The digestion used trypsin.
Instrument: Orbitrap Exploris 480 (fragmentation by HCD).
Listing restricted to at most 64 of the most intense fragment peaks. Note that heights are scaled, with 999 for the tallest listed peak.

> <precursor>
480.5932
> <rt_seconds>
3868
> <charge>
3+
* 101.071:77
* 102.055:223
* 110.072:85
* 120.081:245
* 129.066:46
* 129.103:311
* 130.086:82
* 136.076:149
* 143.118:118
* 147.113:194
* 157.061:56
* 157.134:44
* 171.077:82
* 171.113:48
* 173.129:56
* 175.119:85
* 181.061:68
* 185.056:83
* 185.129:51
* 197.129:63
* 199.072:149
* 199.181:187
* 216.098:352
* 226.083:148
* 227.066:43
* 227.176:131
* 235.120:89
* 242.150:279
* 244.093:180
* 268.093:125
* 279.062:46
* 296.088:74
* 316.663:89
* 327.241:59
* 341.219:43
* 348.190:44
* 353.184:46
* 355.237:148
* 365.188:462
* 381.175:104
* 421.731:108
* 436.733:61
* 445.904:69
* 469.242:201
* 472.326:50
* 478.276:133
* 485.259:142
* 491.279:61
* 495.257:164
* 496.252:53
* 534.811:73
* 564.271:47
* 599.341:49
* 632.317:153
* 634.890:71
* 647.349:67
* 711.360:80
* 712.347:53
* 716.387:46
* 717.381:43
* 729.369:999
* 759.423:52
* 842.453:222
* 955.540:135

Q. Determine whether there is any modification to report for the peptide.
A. No, nothing to report.

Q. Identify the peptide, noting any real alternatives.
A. NEGALLLPHFNSK
Confidence: 0.99

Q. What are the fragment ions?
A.
147.113	y1+
348.190	y3+
495.257	y4+
632.317	y5+
316.663	y5++
729.369	y6+
365.188	y6++
842.453	y7+
421.731	y7++
955.540	y8+
478.276	y8++
534.811	y9++
244.093	b2+
129.103	y1-H2O+
130.086	y1-NH3+
711.360	y6-H2O+
712.347	y6-NH3+
226.083	b2-H2O+
227.066	b2-NH3+
216.098	a2+
101.071	int. GA-CO
129.066	int. GA
157.134	int. AL-CO
185.129	int. AL
199.181	int. LL-CO
227.176	int. LL
235.120	int. PH
242.150	int. GAL
355.237	int. GALL
102.055	Imm-E
110.072	Imm-H
120.081	Imm-F

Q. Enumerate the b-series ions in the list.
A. b2.

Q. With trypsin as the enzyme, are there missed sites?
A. Missed cleavages: none.

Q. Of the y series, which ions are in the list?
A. y1, y3, y4, y5, y6, y7, y8 and y9.